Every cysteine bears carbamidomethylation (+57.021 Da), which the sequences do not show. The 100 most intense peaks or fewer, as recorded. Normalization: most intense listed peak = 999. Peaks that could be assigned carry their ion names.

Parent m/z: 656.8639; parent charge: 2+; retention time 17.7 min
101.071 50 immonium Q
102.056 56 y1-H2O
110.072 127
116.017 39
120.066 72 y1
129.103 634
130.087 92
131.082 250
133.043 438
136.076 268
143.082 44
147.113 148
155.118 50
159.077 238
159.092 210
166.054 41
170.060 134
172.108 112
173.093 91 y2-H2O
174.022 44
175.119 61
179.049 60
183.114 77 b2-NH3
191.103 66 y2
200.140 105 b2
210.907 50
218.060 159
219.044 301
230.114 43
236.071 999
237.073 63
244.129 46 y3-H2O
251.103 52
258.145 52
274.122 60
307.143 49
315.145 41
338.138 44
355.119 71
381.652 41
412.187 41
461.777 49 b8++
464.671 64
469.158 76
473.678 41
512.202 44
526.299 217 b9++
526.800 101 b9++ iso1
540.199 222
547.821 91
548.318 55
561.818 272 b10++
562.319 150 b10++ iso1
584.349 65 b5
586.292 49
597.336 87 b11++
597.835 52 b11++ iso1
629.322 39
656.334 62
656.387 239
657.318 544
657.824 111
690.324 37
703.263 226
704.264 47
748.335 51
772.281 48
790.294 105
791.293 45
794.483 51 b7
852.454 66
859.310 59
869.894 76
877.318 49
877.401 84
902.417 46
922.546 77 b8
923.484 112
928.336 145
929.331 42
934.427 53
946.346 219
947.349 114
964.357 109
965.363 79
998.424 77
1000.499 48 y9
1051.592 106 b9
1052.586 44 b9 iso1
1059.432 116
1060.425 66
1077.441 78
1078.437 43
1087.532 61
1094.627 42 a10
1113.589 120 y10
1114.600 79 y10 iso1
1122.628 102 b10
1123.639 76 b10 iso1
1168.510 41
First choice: AKLDRPIQEAAT (0.99)
Mods: none
Molecular formula: C56H97N17O19
Calculated monoisotopic mass: 1311.7147 Da
Bonds covered: 8 of 11
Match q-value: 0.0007
From protein: Uncharacterized protein LOC116300603 (LOC116300603, A0A6P8ICM1)
Location: 280-291
Cleavage: one end was not made by the enzyme
Order taken from the database: A1-K2, D4-R5, P6-I7

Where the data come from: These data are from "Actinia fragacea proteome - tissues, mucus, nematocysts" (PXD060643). The sample originates from Actinia fragacea. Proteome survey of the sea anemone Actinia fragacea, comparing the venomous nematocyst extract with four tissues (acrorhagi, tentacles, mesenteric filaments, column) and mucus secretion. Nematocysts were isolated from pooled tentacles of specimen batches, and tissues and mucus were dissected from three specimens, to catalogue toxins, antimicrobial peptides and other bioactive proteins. Proteolytic enzyme: trypsin. Acquisition details: instrument Q Exactive HF, fragmentation HCD.